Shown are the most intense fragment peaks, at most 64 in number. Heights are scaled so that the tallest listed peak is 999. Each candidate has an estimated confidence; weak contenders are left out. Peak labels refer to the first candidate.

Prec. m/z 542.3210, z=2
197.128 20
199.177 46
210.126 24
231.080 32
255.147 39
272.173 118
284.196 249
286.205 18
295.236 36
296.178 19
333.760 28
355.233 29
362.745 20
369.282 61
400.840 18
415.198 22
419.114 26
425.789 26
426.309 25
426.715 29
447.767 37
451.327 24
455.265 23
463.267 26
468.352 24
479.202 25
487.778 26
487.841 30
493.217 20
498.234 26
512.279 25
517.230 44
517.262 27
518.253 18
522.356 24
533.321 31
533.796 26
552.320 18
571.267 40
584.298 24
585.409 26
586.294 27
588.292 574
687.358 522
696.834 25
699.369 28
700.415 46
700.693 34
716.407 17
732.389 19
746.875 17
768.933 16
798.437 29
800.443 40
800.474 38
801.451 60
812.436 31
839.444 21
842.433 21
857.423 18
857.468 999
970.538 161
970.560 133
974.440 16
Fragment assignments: y2 +PR at 272.173, y4 +NM at 517.262, y5 +A at 588.292, y6 +V at 687.358, y7 +L at 800.443, y8 +G at 857.468, y9 +L at 970.560, b3 +ILG at 284.196, y2-NH3 at 255.147, y5-NH3 at 571.267, a2 at 199.177, precursor-H2O 2+ at 533.321
Candidates, best first: {"ILGLVANMPR": "almost certain"}
PTMs: none
Formula: C48H86N14O12S
Monoisotopic mass: 1082.6270 Da
Mass error: +0.4 ppm
Intensity explained: 65%
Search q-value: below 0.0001
Taxon: Caulobacter vibrioides
Observed mass: 1082.627 Da
Order not shown by the fragments: N7-M8, P9-R10

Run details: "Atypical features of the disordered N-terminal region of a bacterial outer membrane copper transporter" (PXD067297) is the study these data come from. The origin of the sample is Caulobacter vibrioides NA1000. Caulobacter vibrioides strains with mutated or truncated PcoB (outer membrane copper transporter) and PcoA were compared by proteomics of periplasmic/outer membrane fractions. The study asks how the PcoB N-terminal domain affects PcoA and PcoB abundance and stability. Recorded for this sample: strain: NA1000; medium: PYE. Digest: trypsin. Instrument for these spectra: timsTOF Pro.